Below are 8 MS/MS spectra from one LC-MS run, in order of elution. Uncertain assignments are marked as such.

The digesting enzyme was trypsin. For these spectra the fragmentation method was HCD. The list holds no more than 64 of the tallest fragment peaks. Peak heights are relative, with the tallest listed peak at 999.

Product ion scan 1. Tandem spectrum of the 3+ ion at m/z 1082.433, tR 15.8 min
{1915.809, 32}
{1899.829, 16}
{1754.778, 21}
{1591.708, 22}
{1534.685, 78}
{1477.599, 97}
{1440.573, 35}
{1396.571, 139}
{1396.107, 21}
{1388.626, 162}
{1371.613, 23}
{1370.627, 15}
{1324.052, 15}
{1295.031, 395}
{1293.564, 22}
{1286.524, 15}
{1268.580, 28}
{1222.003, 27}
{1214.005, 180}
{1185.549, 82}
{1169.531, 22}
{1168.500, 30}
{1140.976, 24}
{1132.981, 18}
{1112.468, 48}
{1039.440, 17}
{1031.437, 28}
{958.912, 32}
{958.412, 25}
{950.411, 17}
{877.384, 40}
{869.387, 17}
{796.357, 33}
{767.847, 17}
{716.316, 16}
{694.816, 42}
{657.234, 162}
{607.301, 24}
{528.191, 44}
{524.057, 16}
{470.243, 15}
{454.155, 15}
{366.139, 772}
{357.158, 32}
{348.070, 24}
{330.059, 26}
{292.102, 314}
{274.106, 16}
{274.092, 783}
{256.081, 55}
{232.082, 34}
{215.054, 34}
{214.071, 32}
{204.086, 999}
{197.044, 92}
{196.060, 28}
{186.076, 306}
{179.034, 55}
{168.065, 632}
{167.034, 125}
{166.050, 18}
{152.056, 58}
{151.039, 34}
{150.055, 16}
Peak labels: y6 = 716.316, b3 +C(cam)PV = 357.158, b4 +I = 470.243, b5 +H = 607.301, b9 = 1039.440, oxonium HexNAc-2H2O = 168.065, oxonium HexNAc-H2O = 186.076, oxonium HexNAc = 204.086, oxonium NeuAc-H2O = 274.092, oxonium NeuAc = 292.102, oxonium HexHexNAc = 366.139, oxonium Hex2HexNAc = 528.191, oxonium HexHexNAcNeuAc = 657.234, Y1++ = 694.816, Y1+Fuc++ = 767.847, Y2++ = 796.357, Y2+Fuc++ = 869.387, Y3++ = 877.384, Y4++ = 958.412, Y0 = 1185.549, Y1 = 1388.626, Y1+Fuc = 1534.685, Y2 = 1591.708, Y4 = 1915.809, Y4++ M+1 = 958.912
Peptide matches:
  C(cam)PVIHGN(HexNAc4Hex5Fuc1NeuAc1)C(cam)TK - strong
Modifications: carbamidomethylation on C1, an N-glycan of composition HexNAc4Hex5Fuc1NeuAc1 on N7 and carbamidomethylation on C8
Share of listed intensity explained: 71%
Residues the ladder does not order: C1-V3, G6-T9

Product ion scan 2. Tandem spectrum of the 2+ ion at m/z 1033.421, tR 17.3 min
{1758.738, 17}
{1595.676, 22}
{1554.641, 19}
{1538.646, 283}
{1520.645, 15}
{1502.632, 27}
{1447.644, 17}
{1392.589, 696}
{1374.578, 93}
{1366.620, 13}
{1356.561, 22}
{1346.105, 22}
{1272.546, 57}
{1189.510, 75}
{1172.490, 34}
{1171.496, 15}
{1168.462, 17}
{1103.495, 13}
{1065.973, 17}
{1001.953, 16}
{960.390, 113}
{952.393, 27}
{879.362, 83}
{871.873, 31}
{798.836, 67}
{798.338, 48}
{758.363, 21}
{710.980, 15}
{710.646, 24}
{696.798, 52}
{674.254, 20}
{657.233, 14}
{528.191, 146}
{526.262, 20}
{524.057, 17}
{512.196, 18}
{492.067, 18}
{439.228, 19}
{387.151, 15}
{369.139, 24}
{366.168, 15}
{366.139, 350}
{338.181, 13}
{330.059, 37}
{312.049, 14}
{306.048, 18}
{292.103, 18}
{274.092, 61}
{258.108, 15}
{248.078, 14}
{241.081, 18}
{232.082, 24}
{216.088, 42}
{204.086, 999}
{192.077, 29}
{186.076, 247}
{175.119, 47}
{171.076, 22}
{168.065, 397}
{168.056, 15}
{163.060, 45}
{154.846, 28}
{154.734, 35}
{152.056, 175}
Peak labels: y1 +R = 175.119, y2 +Y = 338.181, y3 +T = 439.228, y4 +S = 526.262, b3 +EEQ = 387.151, b2-H2O = 241.081, b3-H2O = 369.139, oxonium HexNAc-2H2O = 168.065, oxonium HexNAc-H2O = 186.076, oxonium HexNAc = 204.086, oxonium HexHexNAc = 366.139, oxonium HexHexNAcFuc = 512.196, oxonium Hex2HexNAc = 528.191, Y1++ = 696.798, Y2++ = 798.338, Y3++ = 879.362, Y4++ = 960.390, Y0 = 1189.510, Y1 = 1392.589, Y1+Fuc = 1538.646, Y2 = 1595.676, int. EQ = 258.108, Y2++ M+1 = 798.836
Peptide matches:
  EEQYNSTYR carrying about 876 Da of N-glycan of unsettled composition - strong

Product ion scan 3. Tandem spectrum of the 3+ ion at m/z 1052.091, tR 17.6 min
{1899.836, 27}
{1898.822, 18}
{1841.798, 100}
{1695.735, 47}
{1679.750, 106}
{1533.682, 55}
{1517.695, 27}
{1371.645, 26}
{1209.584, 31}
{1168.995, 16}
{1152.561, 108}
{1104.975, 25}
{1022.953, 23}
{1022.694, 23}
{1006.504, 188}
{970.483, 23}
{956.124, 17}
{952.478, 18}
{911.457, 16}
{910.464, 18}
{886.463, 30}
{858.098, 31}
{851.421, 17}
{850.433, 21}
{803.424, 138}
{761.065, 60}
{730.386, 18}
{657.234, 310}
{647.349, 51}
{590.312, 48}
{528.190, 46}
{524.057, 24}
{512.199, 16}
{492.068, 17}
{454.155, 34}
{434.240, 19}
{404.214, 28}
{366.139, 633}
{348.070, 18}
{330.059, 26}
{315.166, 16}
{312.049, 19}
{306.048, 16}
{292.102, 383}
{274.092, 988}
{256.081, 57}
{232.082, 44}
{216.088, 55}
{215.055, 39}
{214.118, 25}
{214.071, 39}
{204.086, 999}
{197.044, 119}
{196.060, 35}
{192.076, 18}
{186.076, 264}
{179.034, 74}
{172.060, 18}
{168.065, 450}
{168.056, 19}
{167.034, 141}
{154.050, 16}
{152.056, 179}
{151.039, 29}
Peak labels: y4 = 404.214, y6 +SV = 590.312, b2 +NV = 214.118, y3-H2O = 315.166, oxonium HexNAc-2H2O = 168.065, oxonium HexNAc-H2O = 186.076, oxonium HexNAc = 204.086, oxonium NeuAc-H2O = 274.092, oxonium NeuAc = 292.102, oxonium HexHexNAc = 366.139, oxonium HexHexNAcFuc = 512.199, oxonium Hex2HexNAc = 528.190, oxonium HexHexNAcNeuAc = 657.234, Y0 = 803.424, Y1 = 1006.504, Y1+Fuc = 1152.561, Y2 = 1209.584, Y3 = 1371.645, Y4 = 1533.682, Y5 = 1695.735
Peptide matches:
  N(HexNAc4Hex5Fuc1NeuAc2)VSVAEGK - strong
Modifications: an N-glycan of composition HexNAc4Hex5Fuc1NeuAc2 on N1
Share of listed intensity explained: 73%
Residues the ladder does not order: N1-V2, S3-V4, A5-K8

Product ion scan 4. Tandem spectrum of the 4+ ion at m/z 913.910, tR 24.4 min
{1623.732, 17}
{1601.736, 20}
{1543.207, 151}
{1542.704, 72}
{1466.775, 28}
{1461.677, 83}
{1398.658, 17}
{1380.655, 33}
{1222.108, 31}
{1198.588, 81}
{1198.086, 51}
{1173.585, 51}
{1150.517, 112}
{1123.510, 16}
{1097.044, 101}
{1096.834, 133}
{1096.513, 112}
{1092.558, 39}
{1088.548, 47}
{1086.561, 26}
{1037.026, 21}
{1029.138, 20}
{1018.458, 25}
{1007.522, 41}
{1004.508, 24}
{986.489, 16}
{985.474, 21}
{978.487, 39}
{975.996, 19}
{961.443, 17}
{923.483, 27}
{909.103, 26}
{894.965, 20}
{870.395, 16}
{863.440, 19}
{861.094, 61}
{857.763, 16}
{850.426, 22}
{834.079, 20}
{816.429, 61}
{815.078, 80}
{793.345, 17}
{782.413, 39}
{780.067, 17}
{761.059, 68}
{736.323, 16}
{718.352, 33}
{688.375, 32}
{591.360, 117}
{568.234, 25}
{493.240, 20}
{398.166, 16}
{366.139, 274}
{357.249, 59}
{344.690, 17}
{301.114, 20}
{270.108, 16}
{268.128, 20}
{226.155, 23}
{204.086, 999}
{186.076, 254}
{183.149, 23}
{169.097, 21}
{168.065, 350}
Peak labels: none made
Peptide matches: no peptide assigned

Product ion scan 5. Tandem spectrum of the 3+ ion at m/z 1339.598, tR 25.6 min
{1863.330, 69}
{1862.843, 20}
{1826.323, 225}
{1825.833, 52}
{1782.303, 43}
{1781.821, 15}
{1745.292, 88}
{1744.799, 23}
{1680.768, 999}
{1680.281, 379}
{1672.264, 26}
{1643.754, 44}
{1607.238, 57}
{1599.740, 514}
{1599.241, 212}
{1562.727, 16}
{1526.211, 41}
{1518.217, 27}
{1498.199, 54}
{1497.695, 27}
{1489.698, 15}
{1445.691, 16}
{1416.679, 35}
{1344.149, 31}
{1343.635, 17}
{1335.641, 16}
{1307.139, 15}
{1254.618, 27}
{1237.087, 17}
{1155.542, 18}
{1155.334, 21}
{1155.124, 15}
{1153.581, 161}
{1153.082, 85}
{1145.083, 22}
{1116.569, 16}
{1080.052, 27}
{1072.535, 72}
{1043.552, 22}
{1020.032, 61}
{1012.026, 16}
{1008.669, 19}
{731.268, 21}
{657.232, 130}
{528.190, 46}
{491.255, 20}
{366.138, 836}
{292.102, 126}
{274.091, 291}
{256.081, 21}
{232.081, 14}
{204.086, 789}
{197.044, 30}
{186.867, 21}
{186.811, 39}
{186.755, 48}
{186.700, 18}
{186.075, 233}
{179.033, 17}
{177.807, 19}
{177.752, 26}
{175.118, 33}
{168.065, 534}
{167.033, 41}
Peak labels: none made
Peptide matches: unassigned

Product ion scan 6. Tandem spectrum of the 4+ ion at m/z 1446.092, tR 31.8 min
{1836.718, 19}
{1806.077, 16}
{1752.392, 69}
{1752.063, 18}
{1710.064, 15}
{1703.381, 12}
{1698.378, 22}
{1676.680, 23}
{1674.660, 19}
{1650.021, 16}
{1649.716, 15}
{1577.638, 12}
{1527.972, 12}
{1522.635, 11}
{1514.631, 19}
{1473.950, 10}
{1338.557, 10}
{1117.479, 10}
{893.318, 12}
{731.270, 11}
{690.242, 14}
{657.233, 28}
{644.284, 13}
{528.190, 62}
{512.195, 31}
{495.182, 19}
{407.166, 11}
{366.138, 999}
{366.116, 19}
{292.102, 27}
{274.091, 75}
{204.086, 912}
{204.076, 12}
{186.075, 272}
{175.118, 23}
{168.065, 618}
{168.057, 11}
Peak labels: none made
Peptide matches: no peptide assigned

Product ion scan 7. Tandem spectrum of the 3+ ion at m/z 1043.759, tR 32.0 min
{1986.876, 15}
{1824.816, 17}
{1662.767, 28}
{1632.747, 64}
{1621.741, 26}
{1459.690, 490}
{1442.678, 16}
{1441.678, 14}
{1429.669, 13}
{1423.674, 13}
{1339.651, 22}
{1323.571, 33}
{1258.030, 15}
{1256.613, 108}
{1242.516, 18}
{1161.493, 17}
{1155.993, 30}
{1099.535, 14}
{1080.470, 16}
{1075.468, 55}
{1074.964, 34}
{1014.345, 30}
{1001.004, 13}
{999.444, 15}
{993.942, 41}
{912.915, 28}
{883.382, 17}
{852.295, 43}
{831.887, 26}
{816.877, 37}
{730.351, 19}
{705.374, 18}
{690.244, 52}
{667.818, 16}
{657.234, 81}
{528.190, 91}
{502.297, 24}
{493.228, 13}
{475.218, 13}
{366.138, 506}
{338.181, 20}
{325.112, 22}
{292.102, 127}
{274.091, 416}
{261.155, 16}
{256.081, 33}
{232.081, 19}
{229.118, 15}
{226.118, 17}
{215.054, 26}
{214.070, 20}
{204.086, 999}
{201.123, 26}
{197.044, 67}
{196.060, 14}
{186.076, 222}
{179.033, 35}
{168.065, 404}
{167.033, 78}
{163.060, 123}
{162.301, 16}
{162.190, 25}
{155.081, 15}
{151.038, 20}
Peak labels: y2 +NK = 261.155, y5 +GAL = 502.297, b2 +DI = 229.118, b4 +YT = 493.228, b8 = 883.382, b4-H2O = 475.218, a2 = 201.123, oxonium HexNAc-2H2O = 168.065, oxonium HexNAc-H2O = 186.076, oxonium HexNAc = 204.086, oxonium NeuAc-H2O = 274.091, oxonium NeuAc = 292.102, oxonium HexHexNAc = 366.138, oxonium Hex2HexNAc = 528.190, oxonium HexHexNAcNeuAc = 657.234, Y1++ = 730.351, Y2++ = 831.887, Y3++ = 912.915, Y4++ = 993.942, Y5++ = 1074.964, Y0 = 1256.613, Y1 = 1459.690, Y2 = 1662.767, Y3 = 1824.816, Y4 = 1986.876, Y5++ M+1 = 1075.468
Peptide matches:
  DIYTFDGALN(HexNAc3Hex6NeuAc1)K - strong
Modifications: an N-glycan of composition HexNAc3Hex6NeuAc1 on N10
Share of listed intensity explained: 78%
Residues the ladder does not order: D1-I2, Y3-T4, F5-D6, G7-A8, N10-K11

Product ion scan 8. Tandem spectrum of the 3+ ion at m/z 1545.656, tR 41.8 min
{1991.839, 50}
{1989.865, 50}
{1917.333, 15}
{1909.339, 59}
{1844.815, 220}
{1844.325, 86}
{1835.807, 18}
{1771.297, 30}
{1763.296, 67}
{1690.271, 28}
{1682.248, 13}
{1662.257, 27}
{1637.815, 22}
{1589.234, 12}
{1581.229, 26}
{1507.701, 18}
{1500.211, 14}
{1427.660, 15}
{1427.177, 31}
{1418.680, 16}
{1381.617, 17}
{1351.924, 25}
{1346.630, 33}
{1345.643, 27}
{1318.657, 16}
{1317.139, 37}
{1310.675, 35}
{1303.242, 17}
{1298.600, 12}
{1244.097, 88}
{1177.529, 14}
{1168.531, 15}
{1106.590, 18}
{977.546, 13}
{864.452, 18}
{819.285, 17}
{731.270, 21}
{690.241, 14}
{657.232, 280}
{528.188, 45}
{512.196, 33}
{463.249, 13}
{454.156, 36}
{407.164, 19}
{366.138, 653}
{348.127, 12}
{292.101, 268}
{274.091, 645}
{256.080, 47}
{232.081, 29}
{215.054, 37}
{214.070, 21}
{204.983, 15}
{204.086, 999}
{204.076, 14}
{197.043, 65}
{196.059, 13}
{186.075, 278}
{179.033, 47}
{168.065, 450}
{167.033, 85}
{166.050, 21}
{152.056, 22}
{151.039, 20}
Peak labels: b8 = 864.452, b9 +L = 977.546, b10 +E = 1106.590, b12 +GF = 1310.675, b15 +PTE = 1637.815, oxonium HexNAc-2H2O = 168.065, oxonium HexNAc-H2O = 186.075, oxonium HexNAc = 204.086, oxonium NeuAc-H2O = 274.091, oxonium NeuAc = 292.101, oxonium HexHexNAc = 366.138, oxonium HexHexNAcFuc = 512.196, oxonium Hex2HexNAc = 528.188, oxonium HexHexNAcNeuAc = 657.232, Y1++ = 1244.097, Y1+Fuc++ = 1317.139, Y2++ = 1345.643, Y2+Fuc++ = 1418.680, Y4++ = 1507.701
Peptide matches:
  AKLDAFFALEGFPTEPN(HexNAc4Hex5Fuc1NeuAc2)SSSR - strong
Modifications: an N-glycan of composition HexNAc4Hex5Fuc1NeuAc2 on N17
Share of listed intensity explained: 73%
Residues the ladder does not order: A1-A8, G11-F12, P13-E15, P16-R21